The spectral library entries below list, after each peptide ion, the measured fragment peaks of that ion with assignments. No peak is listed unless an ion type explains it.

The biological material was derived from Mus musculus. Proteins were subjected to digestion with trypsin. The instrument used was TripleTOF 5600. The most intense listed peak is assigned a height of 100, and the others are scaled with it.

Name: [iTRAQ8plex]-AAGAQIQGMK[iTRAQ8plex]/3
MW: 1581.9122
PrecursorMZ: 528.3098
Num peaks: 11
376.247 60 b1
447.284 42 b2
451.316 56 y1
504.307 93 b3
575.341 76 b4
582.363 14 y2
639.379 59 y3
675.407 19 a5
703.402 100 b5
750.411 25 y4-NH3
767.451 14 y4
Reliability: high, 99%

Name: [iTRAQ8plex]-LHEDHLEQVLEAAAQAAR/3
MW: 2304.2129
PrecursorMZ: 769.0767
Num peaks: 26
110.071 97 immonium H
175.118 28 y1
258.109 15 int. EQ
390.300 31 a1
418.296 96 b1
516.283 23 y5
525.290 32 b6++
527.359 26 a2
555.349 33 b2
587.336 47 y6
658.358 80 y7
684.395 31 b3
787.397 90 y8
799.424 97 b4
883.463 17 y9-NH3
900.498 100 y9
936.479 26 b5
999.552 69 y10
1110.583 21 y11-NH3
1127.618 33 y11
1178.602 54 b7
1239.653 18 y12-NH3
1256.665 67 y12
1306.675 63 b8
1369.759 15 y13
1647.860 18 b11
Reliability: high, 99%